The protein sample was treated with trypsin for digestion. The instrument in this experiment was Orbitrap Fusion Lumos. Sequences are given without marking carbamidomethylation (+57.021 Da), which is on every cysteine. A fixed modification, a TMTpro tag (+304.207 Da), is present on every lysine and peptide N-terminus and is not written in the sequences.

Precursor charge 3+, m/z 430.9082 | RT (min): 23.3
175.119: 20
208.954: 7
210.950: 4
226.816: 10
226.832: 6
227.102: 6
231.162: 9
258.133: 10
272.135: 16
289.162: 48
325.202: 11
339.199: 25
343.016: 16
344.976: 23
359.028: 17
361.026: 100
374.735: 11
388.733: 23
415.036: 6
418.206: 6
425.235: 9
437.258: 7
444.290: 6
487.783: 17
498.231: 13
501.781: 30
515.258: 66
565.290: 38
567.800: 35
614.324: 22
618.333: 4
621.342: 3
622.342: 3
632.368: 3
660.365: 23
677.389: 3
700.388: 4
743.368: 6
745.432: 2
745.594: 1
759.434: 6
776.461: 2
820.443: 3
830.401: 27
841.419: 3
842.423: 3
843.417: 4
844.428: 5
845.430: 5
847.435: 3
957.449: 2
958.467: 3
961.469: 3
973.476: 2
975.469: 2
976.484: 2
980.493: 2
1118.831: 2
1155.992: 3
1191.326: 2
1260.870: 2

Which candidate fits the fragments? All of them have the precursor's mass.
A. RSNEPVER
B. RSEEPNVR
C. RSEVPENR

C, that is, RSEVPENR.

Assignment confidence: almost certain
Marked peaks: 175.119 = y1, 227.102 = int PE, 231.162 = b1(2+), 258.133 = y4(2+), 272.135 = y2-NH3, 289.162 = y2, 339.199 = b3(2+), 388.733 = b4(2+), 418.206 = y3, 425.235 = precursor-NH3(3+), 437.258 = b5(2+), 498.231 = y4-NH3, 501.781 = b6(2+), 515.258 = y4, 614.324 = y5, 660.365 = b3-NH3, 677.389 = b3, 743.368 = y6, 759.434 = b4-NH3, 776.461 = b4, 830.401 = y7